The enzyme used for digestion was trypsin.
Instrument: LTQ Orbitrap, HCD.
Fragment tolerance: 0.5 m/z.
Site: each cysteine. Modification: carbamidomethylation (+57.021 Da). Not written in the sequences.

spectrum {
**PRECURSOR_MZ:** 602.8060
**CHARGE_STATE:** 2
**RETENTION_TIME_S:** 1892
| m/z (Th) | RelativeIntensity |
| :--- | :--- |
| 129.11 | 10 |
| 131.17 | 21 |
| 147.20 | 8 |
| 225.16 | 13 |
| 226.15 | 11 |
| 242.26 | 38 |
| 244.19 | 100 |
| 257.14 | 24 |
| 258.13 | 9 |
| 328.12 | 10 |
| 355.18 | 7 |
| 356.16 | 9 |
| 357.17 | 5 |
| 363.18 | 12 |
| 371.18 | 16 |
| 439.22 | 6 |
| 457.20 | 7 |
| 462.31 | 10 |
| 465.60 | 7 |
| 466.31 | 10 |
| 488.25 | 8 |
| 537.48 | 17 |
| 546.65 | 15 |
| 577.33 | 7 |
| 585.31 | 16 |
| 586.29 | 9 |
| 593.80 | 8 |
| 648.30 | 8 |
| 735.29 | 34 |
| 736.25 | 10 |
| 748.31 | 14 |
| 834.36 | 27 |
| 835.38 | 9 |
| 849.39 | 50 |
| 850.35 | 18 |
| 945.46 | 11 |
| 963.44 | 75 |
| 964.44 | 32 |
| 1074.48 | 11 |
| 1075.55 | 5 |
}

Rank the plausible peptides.
LQEVSADVSEK [very strong]

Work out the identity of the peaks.
y1-H2O+ 129.11
y1+ 147.20
b2-NH3+ 225.16
b2+ 242.26
y3+ 363.18
b3+ 371.18
y4+ 462.31
y10-H2O++ 537.48
y10++ 546.65
y5+ 577.33
precursor-H2O++ 593.80
y6+ 648.30
y7+ 735.29
y7+ iso1 736.25
y8+ 834.36
y8+ iso1 835.38
y9-H2O+ 945.46
y9+ 963.44
y9+ iso1 964.44
y10-NH3+ 1074.48
y10-NH3+ iso1 1075.55

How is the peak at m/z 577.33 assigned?
It is y5+ at m/z 577.33: the last 5 residues (DVSEK), charge 1+.

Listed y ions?
y1, y3, y4, y5, y6, y7, y8, y9 and y10.

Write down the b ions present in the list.
b2 and b3.